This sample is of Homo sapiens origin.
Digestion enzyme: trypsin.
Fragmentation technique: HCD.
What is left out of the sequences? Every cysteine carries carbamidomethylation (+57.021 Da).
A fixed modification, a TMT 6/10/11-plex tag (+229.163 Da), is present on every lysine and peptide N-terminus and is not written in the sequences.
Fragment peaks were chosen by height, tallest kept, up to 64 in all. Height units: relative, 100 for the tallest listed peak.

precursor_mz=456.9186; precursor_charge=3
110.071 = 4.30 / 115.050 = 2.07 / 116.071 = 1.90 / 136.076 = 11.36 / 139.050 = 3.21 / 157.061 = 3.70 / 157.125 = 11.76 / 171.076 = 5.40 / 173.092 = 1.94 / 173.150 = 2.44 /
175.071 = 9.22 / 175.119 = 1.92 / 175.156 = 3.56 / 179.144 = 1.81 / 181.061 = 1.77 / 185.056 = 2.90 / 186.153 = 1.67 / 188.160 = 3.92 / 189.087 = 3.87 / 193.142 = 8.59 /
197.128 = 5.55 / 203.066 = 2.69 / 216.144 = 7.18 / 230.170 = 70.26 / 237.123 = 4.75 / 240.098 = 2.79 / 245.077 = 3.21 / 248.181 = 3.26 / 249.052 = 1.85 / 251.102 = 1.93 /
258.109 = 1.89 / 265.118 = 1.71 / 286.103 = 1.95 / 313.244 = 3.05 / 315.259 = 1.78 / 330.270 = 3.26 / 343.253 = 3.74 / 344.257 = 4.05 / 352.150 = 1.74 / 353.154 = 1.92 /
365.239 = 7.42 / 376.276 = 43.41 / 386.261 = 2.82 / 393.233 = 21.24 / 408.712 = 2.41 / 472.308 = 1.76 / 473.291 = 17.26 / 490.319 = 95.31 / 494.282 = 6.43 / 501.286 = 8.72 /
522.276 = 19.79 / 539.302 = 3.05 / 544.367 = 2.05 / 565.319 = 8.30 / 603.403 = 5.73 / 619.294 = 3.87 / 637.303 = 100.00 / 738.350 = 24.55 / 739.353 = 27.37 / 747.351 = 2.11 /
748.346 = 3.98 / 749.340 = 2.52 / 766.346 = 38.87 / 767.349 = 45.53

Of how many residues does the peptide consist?
7 residues long.

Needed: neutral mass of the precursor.
The calculation (m/z − 1.00728) × 3 returns 1367.734 Da.

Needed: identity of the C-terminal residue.
It is lysine (K).

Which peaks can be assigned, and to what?
* 136.076 = Y immonium
* 230.170 = whole tag
* 245.077 = ED internal
* 365.239 = a1
* 376.276 = y1
* 393.233 = b1
* 472.308 = y2-H2O
* 473.291 = y2-NH3
* 490.319 = y2
* 494.282 = a2
* 522.276 = b2
* 603.403 = y3
* 619.294 = b3-H2O
* 637.303 = b3
* 738.350 = a4
* 766.346 = b4

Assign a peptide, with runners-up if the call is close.
YEDEINK - very strong, 99%

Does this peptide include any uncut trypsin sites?
Missed cleavages: none.

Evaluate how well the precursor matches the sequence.
The mass error is +0.1 ppm, as the calculated m/z is 456.9186.